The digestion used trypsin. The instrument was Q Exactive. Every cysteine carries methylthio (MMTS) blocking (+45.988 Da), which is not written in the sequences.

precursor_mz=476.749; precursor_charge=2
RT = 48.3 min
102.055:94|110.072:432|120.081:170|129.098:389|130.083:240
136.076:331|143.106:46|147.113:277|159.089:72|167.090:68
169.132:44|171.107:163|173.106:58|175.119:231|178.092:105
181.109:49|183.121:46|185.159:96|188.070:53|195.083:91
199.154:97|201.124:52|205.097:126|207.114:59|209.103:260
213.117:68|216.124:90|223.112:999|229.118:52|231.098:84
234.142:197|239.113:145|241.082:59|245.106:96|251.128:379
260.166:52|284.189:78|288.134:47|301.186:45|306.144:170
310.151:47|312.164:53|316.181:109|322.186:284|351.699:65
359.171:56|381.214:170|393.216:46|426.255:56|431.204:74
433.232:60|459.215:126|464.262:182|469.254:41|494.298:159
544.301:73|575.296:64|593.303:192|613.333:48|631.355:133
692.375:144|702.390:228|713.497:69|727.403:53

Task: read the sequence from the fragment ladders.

The precursor is at m/z 476.749, its charge is 2+, and its neutral mass is 951.483 Da.

With water plus a proton (19.018) as the starting point, the y ladder from the C-terminus reads:
y1 147.113: +128.095 = K
y2 234.142: +87.029 = S
y3 381.214: +147.072 = F
y4 494.298: +113.084 = L/I
y5 631.355: +137.057 = H
y6 702.390: +71.035 = A
Delta (MH+ - last y): 250.10 = a gap (could be S + Y, in either order)

So far the sequence reads [gap 250.10]AHLFSK, with masses in place of the unread parts. I and L are not distinguished.

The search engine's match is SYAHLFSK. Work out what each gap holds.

- SY: calculated 250.095, observed 250.10
Its calculated mass is 951.481 Da, and the precursor gives 951.483.

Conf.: secure
Assignments:
  147.113 y1
  234.142 y2
  381.214 y3
  494.298 y4
  631.355 y5
  316.181 y5²⁺
  702.390 y6
  351.699 y6²⁺
  433.232 y7²⁺
  322.186 internal AHL
  469.254 internal AHLF
  110.072 imm. H
  120.081 imm. F
  136.076 imm. Y